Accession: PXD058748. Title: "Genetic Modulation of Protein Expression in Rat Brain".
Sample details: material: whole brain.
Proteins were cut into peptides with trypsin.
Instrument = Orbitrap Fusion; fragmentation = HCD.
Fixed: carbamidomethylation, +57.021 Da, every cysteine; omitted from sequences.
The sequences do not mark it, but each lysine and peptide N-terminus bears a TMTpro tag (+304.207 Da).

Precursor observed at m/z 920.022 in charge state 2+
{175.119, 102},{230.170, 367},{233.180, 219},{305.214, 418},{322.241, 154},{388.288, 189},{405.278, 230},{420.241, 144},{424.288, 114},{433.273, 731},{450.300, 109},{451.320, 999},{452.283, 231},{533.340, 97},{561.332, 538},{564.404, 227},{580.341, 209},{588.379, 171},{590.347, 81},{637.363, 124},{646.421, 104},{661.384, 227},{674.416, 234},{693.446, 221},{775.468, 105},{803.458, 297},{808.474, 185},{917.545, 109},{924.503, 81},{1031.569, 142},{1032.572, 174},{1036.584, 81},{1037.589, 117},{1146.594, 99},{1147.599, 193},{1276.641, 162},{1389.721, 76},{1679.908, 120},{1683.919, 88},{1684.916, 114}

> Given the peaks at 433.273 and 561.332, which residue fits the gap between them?
The step is 128.059; glutamine (Q) has residue mass 128.059 and matches it.

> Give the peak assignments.
y1 +K 451.320, y2 +L 564.404, y3 +E 693.446, y4 +D 808.474, y6 +LD 1036.584, b1 +Q 433.273, b2 +Q 561.332, b3 +L 674.416, b4 +E 803.458, b6 +LD 1031.569, b7 +D 1146.594, a1 405.278, a2 533.340, a3 646.421, a4 775.468, whole tag 305.214, b6+i 1032.572

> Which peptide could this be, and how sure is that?
QQLELDDELK, confident

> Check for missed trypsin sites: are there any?
It has none.

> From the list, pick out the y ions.
y1, y2, y3, y4 and y6.

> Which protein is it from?
Beclin-1 (Becn1, Q91XJ1), residues 237 to 246.